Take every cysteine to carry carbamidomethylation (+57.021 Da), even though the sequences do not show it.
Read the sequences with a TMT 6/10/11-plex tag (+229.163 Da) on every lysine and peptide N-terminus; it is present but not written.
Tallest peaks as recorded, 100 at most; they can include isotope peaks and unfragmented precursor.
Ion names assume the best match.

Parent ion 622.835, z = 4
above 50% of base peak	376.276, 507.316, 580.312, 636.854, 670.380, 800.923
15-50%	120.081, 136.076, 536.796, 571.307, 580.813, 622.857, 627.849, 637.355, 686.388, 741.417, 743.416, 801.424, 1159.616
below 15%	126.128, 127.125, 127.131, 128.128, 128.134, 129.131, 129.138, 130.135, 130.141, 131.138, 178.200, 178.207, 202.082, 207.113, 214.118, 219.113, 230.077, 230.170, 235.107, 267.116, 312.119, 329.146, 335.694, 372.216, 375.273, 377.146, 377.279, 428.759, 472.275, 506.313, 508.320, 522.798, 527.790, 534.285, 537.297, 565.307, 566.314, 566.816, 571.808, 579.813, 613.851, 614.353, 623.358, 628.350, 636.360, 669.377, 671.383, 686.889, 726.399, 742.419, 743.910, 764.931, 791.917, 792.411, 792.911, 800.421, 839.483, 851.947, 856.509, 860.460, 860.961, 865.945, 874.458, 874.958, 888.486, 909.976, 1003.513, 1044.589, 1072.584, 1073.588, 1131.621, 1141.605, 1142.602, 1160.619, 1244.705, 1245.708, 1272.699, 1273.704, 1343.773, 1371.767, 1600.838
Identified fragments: 376.276 (y1 +K) | 507.316 (y2 +M) | 670.380 (y3 +Y) | 335.694 (y3 2+) | 741.417 (y4 +A) | 888.486 (y5 +F) | 1003.513 (y6 +D) | 372.216 (b4 2+) | 856.509 (b5 +L) | 428.759 (b5 2+) | 472.275 (b6 2+ +S) | 1072.584 (b7 +E) | 536.796 (b7 2+) | 1159.616 (b8 +S) | 580.312 (b8 2+) | 1272.699 (b9 +I) | 636.854 (b9 2+) | 1371.767 (b10 +V) | 686.388 (b10 2+) | 1600.838 (b12 +ND) | 800.923 (b12 2+) | 874.458 (b13 2+ +F) | 909.976 (b14 2+ +A) | 726.399 (b4-NH3) | 839.483 (b5-NH3) | 527.790 (b7-H2O 2+) | 1141.605 (b8-H2O) | 571.307 (b8-H2O 2+) | 627.849 (b9-H2O 2+) | 791.917 (b12-H2O 2+) | 792.411 (b12-NH3 2+) | 865.945 (b13-NH3 2+) | 1044.589 (a7) | 1131.621 (a8) | 1244.705 (a9) | 1343.773 (a10) | 202.082 (internal ND-CO) | 207.113 (internal AY-CO) | 214.118 (internal VN) | 219.113 (internal FA) | 230.077 (internal ND) | 235.107 (internal AY) | 329.146 (internal VND) | 377.146 (internal NDF) | 120.081 (immonium F) | 136.076 (immonium Y) | 230.170 (cleaved tag) | 126.128 (reporter ion) | 127.125 (reporter ion) | 127.131 (reporter ion) | 128.128 (reporter ion) | 128.134 (reporter ion) | 129.131 (reporter ion) | 129.138 (reporter ion) | 130.135 (reporter ion) | 130.141 (reporter ion) | 131.138 (reporter ion) | 377.279 (y1 isotope) | 508.320 (y2 isotope) | 537.297 (b7 2+ isotope) | 571.808 (b8-H2O 2+ isotope) | 580.813 (b8 2+ isotope) | 628.350 (b9-H2O 2+ isotope) | 637.355 (b9 2+ isotope) | 671.383 (y3 isotope) | 686.889 (b10 2+ isotope) | 742.419 (y4 isotope) | 792.911 (b12-NH3 2+ isotope) | 801.424 (b12 2+ isotope) | 874.958 (b13 2+ isotope) | 1073.588 (b7 isotope) | 1142.602 (b8-H2O isotope) | 1160.619 (b8 isotope) | 1245.708 (a9 isotope) | 1273.704 (b9 isotope)
Hits:
* RLEDLSESIVNDFAYMK: almost certain, 99%
Modified residues: only the fixed ones | Calculated monoisotopic mass: 2487.3085 Da | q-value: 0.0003 | Source protein: Transmembrane emp24 domain-containing protein 10 (Tmed10, Q9D1D4) | Position in protein: 153-169 | Species: Mus musculus | Observed mass: 2487.311 Da | Order not fixed by the main ion series: R1-D4

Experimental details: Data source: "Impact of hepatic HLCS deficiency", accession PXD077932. Organism: Mus musculus. Recorded for this sample: run type: fraction series; material: liver; genotype: Hlcs floxed; time: 24 h fasted; tmt mix: eGFP-injected control and iCre-injected Hlcs liver knockout; fraction: 8. Proteolysis: trypsin. Acquisition: HCD on Orbitrap Fusion Lumos.